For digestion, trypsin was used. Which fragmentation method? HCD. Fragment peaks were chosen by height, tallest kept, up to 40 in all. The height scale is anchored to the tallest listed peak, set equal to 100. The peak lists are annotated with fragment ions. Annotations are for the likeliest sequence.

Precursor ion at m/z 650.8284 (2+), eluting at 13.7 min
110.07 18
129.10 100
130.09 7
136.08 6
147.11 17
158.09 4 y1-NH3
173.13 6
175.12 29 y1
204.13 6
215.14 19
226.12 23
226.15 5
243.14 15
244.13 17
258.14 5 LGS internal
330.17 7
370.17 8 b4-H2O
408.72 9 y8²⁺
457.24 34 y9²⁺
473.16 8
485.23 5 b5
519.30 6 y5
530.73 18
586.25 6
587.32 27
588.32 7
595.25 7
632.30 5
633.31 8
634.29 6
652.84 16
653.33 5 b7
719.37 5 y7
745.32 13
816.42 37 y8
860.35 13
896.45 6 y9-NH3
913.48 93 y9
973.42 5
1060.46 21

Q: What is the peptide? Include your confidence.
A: GSDKPPAELGSSR
Confidence: high

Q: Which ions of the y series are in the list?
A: y1, y5, y7, y8 and y9.

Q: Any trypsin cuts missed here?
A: None present.